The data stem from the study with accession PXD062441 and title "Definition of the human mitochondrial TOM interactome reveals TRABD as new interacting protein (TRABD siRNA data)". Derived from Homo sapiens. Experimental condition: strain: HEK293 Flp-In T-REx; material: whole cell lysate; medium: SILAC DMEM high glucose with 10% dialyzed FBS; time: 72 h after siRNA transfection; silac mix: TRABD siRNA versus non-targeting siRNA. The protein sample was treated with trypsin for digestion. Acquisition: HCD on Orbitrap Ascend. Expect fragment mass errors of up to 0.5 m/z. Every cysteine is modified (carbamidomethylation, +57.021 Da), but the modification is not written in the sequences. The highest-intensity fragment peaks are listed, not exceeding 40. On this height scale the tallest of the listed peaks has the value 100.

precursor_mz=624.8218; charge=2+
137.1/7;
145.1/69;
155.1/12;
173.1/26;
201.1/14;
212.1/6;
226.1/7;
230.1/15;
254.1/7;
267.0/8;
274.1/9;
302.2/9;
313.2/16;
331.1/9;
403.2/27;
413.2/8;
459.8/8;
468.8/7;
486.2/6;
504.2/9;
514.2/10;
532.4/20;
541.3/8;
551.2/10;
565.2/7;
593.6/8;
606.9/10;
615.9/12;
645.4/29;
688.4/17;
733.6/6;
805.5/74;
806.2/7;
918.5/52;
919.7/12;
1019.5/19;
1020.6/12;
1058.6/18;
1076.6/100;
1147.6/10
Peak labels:
- 137.1: y1-H2O
- 145.1: a2
- 155.1: y1 or b2-H2O
- 173.1: b2
- 212.1: b3-H2O
- 230.1: b3
- 302.2: y2
- 313.2: b4-H2O
- 331.1: b4
- 403.2: y3 or y6++
- 459.8: y7++
- 514.2: y4-H2O
- 532.4: y4
- 565.2: y10-H2O++
- 615.9: precursor-H2O++
- 645.4: y5
- 805.5: y6
- 918.5: y7
- 919.7: y7 isotope
- 1019.5: y8
- 1020.6: y8 isotope
- 1058.6: y9-H2O
- 1076.6: y9
- 1147.6: y10
ID: TAGTICLETFK[Label:13C(6)15N(2)] (confidence 99%)
Elemental formula: C48[13C]6H89N11[15N]2O18S
Mass error: -1.7 ppm
Matched intensity: 80%
Bond coverage: 8 of 10
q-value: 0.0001